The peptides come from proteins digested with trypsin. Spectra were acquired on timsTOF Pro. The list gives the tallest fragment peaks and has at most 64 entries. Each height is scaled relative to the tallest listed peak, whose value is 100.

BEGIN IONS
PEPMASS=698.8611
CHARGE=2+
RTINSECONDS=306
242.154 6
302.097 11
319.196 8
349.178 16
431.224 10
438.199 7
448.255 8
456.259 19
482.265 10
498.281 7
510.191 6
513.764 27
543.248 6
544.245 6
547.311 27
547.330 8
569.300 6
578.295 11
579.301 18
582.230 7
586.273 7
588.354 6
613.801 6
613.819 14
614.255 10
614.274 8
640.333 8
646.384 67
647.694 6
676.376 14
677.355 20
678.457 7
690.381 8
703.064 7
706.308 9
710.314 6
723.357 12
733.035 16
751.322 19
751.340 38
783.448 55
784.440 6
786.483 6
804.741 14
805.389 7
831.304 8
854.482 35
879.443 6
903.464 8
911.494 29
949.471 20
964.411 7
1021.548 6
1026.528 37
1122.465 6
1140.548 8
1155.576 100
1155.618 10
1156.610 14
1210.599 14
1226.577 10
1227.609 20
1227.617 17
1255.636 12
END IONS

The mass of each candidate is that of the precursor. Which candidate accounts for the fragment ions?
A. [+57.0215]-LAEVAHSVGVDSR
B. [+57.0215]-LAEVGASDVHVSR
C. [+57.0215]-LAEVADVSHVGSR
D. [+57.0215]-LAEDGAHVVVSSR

The answer is D, [+57.0215]-LAEDGAHVVVSSR.

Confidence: 85%
Peak labels:
| m/z | ion |
|---|---|
| 349.178 | y3 |
| 448.255 | y4 |
| 547.311 | y5 |
| 646.384 | y6 |
| 783.448 | y7 |
| 854.482 | y8 |
| 911.494 | y9 |
| 456.259 | y9^2 |
| 1026.528 | y10 |
| 513.764 | y10^2 |
| 1155.576 | y11 |
| 578.295 | y11^2 |
| 613.801 | y12^2 |
| 242.154 | b2 |
| 543.248 | b5 |
| 614.274 | b6 |
| 751.340 | b7 |
| 949.471 | b9 |
| 431.224 | y4-NH3 |
| 302.097 | int EDG |